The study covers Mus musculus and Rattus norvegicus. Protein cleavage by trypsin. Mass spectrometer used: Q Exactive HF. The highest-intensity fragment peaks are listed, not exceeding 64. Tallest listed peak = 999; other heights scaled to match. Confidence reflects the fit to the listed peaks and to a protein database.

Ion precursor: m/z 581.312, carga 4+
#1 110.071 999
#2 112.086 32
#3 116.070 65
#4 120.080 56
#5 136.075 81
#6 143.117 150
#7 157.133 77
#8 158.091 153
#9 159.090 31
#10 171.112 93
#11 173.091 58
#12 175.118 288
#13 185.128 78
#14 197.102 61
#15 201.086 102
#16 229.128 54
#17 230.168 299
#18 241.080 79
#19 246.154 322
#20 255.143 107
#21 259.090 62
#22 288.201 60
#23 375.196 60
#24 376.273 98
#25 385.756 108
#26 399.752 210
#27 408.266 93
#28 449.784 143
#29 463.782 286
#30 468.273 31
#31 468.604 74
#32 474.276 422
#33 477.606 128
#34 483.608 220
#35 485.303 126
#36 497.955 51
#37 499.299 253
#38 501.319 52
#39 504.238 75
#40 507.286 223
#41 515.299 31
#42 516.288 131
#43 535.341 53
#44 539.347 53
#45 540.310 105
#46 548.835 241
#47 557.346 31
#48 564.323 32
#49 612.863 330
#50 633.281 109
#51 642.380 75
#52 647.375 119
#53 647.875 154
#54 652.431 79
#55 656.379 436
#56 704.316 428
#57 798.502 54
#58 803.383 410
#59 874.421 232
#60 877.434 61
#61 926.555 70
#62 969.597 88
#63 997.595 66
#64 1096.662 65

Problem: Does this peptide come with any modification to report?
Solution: Yes, the peptide bears a TMT 6/10/11-plex tag on the N-terminus.

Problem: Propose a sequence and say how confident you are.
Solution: [+229.1629]-LRGIEQAVQSHAVAEEEAR
Certainty: very strong, 99%
Next best: none close

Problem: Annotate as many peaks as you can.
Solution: 175.118 y1 | 246.154 y2 | 375.196 y3 | 504.238 y4 | 633.281 y5 | 704.316 y6 | 803.383 y7 | 874.421 y8 | 798.502 b5 | 399.752 b5++ | 926.555 b6 | 463.782 b6++ | 997.595 b7 | 499.299 b7++ | 1096.662 b8 | 548.835 b8++ | 612.863 b9++ | 656.379 b10++ | 483.608 b11+++ | 507.286 b12+++ | 540.310 b13+++ | 158.091 y1-NH3 | 229.128 y2-NH3 | 539.347 b3-NH3 | 652.431 b4-NH3 | 647.375 b10-H2O++ | 969.597 a7 | 143.117 int GI-CO | 171.112 int GI | 173.091 int AE-CO | 201.086 int AE | 241.080 int EE-H2O | 259.090 int EE | 110.071 H immonium | 112.086 R-NH3 immonium | 230.168 intact tag | 647.875 b10-H2O++ isotope